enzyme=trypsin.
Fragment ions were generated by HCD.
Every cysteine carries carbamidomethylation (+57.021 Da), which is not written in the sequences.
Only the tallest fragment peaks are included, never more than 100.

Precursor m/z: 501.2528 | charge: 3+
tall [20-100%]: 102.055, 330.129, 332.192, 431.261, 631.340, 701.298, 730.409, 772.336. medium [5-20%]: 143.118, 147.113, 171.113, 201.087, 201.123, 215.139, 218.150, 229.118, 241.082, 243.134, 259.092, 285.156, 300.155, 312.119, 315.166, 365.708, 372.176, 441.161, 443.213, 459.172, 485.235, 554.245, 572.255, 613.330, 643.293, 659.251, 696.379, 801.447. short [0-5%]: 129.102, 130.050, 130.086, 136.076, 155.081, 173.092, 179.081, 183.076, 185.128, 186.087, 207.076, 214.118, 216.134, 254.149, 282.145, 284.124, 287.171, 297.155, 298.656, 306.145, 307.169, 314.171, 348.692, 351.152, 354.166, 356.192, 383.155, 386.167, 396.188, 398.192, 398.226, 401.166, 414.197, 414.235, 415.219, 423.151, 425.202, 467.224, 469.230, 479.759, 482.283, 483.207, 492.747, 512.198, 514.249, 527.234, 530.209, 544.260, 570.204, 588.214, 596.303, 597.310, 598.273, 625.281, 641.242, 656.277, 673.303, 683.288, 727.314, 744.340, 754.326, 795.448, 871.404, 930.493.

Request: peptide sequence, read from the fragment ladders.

The precursor at m/z 501.2528 with charge 3+ has a neutral mass of 1500.737 Da.

y-ion series, C-terminus onward, starting at 19.018 (water plus a proton):
y1 147.113: +128.095 = K
y2 218.150: +71.037 = A
y3 332.192: +114.042 = N
y4 431.261: +99.069 = V
y6 631.340: +200.079 = a gap consistent with A + E
y7 730.409: +99.069 = V
y8 801.447: +71.038 = A
y9 930.493: +129.046 = E
MH+ minus the last y ion: 571.25 = a gap, not read here

The b series goes from the N-terminus, and its starting value is a proton (1.007):
b2 243.134: +242.127 = a gap consistent with E + L/I, or K + N
b3 372.176: +129.042 = E
b4 443.213: +71.037 = A
b5 572.255: +129.042 = E
b6 701.298: +129.043 = E
b7 772.336: +71.038 = A
b8 871.404: +99.068 = V

From these steps alone: <gap 242.127>EAEEAV<gap 200.079>VNAK.

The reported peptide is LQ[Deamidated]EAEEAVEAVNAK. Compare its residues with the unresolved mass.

- LQ[Deamidated]: calculated 242.127, observed 242.127
- EA: calculated 200.080, observed 200.079
Whole peptide: calculated 1500.731 Da, measured 1500.737.

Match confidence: almost certain, 99%
Fragment annotation: 102.055 is immonium E, 129.102 is y1-H2O, 130.086 is y1-NH3, 143.118 is int AV-CO, 147.113 is y1, 171.113 is int AV, 173.092 is int EA-CO, 183.076 is int EA-H2O, 186.087 is int NA, 201.087 is int EA, 201.123 is y2-NH3, 214.118 is int VN, 215.139 is a2, 216.134 is y4++, 218.150 is y2, 229.118 is int VE, 241.082 is int Q[Deamidated]E-H2O, 243.134 is b2, 259.092 is int Q[Deamidated]E, 282.145 is int EAV-H2O, 285.156 is int AVN, 300.155 is int EAV, 307.169 is y6-H2O++, 312.119 is int Q[Deamidated]EA-H2O, 315.166 is y3-NH3, 330.129 is int Q[Deamidated]EA, 332.192 is y3, 354.166 is b3-H2O, 356.192 is int AVNA, 365.708 is y7++, 372.176 is b3, 401.166 is int AEEA, 414.197 is int EAVN, 414.235 is y4-NH3, 415.219 is a4, 425.202 is b4-H2O, 431.261 is y4, 443.213 is b4, 459.172 is int Q[Deamidated]EAE, 544.260 is a5, 554.245 is b5-H2O, 572.255 is b5, 613.330 is y6-H2O, 631.340 is y6, 673.303 is a6, 683.288 is b6-H2O, 701.298 is b6, 730.409 is y7, 744.340 is a7, 754.326 is b7-H2O, 772.336 is b7, 801.447 is y8, 871.404 is b8, 930.493 is y9